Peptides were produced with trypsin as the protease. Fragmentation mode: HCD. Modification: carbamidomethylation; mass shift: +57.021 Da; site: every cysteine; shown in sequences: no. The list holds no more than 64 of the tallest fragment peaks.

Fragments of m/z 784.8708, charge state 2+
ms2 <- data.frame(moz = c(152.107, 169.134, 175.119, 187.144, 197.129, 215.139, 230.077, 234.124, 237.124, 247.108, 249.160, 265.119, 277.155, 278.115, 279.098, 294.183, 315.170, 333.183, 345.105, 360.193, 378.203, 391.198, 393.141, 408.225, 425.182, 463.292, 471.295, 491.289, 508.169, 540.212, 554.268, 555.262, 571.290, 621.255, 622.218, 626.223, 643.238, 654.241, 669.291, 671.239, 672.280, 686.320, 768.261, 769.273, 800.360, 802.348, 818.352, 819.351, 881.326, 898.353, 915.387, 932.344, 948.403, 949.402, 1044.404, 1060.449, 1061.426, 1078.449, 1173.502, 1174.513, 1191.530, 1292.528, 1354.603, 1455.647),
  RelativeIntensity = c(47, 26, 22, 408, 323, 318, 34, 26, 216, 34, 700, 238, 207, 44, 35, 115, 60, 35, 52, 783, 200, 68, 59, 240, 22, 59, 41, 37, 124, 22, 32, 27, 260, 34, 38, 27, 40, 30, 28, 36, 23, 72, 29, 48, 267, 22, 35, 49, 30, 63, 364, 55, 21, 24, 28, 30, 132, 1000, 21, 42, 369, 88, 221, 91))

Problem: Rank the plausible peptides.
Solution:
- ITYIYDNDYNFK, 0.99

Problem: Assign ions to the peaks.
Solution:
m/z 187.144: a(2)
m/z 197.129: b(2)-H2O
m/z 215.139: b(2)
m/z 230.077: DN internal
m/z 237.124: TY-CO internal
m/z 247.108: TY-H2O internal
m/z 265.119: TY internal
m/z 277.155: y(2)-NH3
m/z 278.115: YN internal
m/z 279.098: YD internal
m/z 294.183: y(2)
m/z 345.105: DND internal
m/z 360.193: b(3)-H2O
m/z 378.203: b(3)
m/z 391.198: y(3)-NH3
m/z 393.141: YDN internal
m/z 408.225: y(3)
m/z 425.182: YNF internal
m/z 463.292: a(4)
m/z 491.289: b(4)
m/z 508.169: YDND internal
m/z 540.212: DYNF internal
m/z 554.268: y(4)-NH3
m/z 571.290: y(4)
m/z 669.291: y(5)-NH3
m/z 686.320: y(5)
m/z 800.360: y(6)
m/z 898.353: y(7)-NH3
m/z 915.387: y(7)
m/z 1060.449: y(8)-H2O
m/z 1061.426: y(8)-NH3
m/z 1078.449: y(8)
m/z 1174.513: y(9)-NH3
m/z 1191.530: y(9)
m/z 1354.603: y(10)
m/z 1455.647: y(11)

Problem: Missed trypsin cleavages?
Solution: No site was missed.

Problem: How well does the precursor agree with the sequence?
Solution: The calculated m/z is 784.8670, so the error is +4.8 ppm.

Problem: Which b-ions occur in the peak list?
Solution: b2, b3 and b4.

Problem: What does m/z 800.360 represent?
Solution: The peak at m/z 800.360 is assigned to y(6), which represents the last 6 residues (NDYNFK), charge 1+.